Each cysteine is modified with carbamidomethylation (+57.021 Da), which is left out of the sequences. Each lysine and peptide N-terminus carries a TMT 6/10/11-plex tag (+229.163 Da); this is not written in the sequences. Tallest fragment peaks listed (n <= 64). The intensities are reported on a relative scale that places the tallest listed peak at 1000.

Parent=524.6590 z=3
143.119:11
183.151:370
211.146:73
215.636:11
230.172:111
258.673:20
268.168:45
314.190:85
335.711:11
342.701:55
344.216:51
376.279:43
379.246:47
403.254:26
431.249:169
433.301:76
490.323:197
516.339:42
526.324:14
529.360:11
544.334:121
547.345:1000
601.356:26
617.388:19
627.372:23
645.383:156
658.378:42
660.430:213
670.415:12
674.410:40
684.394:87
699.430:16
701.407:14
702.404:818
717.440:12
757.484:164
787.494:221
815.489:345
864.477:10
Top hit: NSLTGLPIGGGK, probability 99%
Molecular formula: C64[13C]8H124N16[15N]2O20 | Share of listed intensity explained: 93% | Bonds covered: 11 of 11 | Source protein: Glutamate dehydrogenase (Dhaf_4852, B8G0B1) | Position in protein: 114-125 | Observed mass: 1570.955 Da
What each peak is: [(183.151, "internal-LP-CO"), (211.146, "internal-LP"), (230.172, "tag ion"), (268.168, "internal-GLP"), (344.216, "b1"), (376.279, "y1"), (379.246, "y6^2"), (403.254, "a2"), (431.249, "b2"), (433.301, "y2"), (490.323, "y3"), (516.339, "a3"), (526.324, "b3-H2O"), (544.334, "b3"), (547.345, "y4"), (617.388, "a4"), (627.372, "b4-H2O"), (645.383, "b4"), (660.430, "y5"), (674.410, "a5"), (684.394, "b5-H2O"), (702.404, "b5"), (757.484, "y6"), (787.494, "a6"), (815.489, "b6")]

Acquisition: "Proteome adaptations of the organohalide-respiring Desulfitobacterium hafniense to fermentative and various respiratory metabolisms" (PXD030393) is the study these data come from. Material from Desulfitobacterium hafniense DCB-2 was analysed. Sample conditions: strain: DCB-2; material: cells; extract: OFF-Gel peptide fraction; fraction: 12. Peptides were produced with trypsin as the protease. The instrument in this experiment was Orbitrap Fusion Lumos; ions were fragmented by HCD.